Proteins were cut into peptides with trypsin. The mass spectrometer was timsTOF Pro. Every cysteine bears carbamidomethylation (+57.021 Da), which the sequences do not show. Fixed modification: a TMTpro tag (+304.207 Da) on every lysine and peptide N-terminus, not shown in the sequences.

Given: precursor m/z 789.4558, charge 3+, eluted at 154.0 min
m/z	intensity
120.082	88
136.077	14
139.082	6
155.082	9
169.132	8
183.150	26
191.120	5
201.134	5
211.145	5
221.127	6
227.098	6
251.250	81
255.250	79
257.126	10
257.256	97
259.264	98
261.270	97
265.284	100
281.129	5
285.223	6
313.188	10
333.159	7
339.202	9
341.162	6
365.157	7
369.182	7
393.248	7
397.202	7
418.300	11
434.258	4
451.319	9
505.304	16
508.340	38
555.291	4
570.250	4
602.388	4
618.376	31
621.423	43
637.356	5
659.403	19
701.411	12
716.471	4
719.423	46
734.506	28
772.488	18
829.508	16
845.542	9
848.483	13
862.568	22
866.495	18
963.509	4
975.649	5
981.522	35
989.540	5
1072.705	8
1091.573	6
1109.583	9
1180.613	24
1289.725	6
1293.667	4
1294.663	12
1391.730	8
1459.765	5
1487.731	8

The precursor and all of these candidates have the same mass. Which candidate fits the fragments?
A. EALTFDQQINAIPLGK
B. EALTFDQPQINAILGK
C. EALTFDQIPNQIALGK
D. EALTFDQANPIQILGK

Chosen: D (EALTFDQANPIQILGK). Matched fragment ions of the b and y series: 10 for A, 11 for B, 10 for C and 17 for D.

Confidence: secure, 99%
Interpreted peaks: 120.082: immonium F, 719.423: b4, 621.423: y3, 508.340: y2, 981.522: b6, 618.376: b3, 734.506: y4, 1180.613: b8, 862.568: y5, 866.495: b5, 505.304: b2, 848.483: b5-18, 701.411: b4-18, 1294.663: b9, 1109.583: b7, 845.542: y5-17, 339.202: internal PIQ, 451.319: y1, 1391.730: b10, 1072.705: y7, 1091.573: b7-18, 975.649: y6, 963.509: b6-18, 434.258: b1